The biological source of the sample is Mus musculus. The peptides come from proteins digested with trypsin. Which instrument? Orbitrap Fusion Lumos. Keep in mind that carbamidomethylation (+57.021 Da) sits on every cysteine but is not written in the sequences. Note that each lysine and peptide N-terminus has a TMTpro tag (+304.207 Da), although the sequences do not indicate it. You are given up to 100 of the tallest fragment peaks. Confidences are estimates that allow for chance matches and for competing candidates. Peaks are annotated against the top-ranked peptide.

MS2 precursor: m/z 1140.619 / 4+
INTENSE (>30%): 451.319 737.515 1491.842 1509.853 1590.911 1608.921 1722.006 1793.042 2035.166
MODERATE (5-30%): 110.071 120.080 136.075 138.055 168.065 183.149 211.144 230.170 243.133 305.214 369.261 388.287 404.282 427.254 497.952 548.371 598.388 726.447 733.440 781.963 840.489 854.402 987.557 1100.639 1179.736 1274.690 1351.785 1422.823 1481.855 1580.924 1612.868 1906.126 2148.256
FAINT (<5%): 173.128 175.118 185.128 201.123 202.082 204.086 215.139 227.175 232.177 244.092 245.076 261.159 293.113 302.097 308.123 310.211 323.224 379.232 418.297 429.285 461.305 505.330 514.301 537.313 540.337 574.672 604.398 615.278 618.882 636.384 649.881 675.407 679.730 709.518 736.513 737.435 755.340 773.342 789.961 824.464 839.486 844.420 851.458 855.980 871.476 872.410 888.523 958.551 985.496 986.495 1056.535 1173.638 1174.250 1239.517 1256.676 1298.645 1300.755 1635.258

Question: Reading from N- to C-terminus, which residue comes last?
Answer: Lysine, K.

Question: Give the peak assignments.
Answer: immonium F 120.080 | immonium Y 136.075 | int SI-CO 173.128 | int IA 185.128 | int SI 201.123 | int NS 202.082 | int LE-CO 215.139 | int LL 227.175 | int LE 243.133 | int GDA 244.092 | int DE 245.076 | int IF 261.159 | int YE 293.113 | int DEG 302.097 | whole tag 305.214 | int SGY 308.123 | b1^2+ 369.261 | int IALE 427.254 | y1 451.319 | y2 598.388 | int PPTFGD 615.278 | b6^2+ 618.882 | a1 709.518 | y3 726.447 | b1 737.515 | y4 840.489 | y5 987.557 | y6 1100.639 | b5 1179.736 | y8 1300.755 | b7 1351.785 | b8 1422.823 | a9 1481.855 | b9-H2O 1491.842 | b9 1509.853 | a10 1580.924 | b10-H2O 1590.911 | b10 1608.921 | b11 1722.006 | b12 1793.042 | b13 1906.126 | b14 2035.166 | b15 2148.256

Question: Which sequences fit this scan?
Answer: {"KPPTFGDASVIALELLNSGYEFDEGSIIFNQFK": 0.99}

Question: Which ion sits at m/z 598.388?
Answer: That's y2 at m/z 598.388, in other words the last 2 residues (FK), charge 1+.

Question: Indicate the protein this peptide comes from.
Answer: ATP synthase F(1) complex subunit gamma, mitochondrial (Atp5f1c, Q91VR2), residues 159 to 191.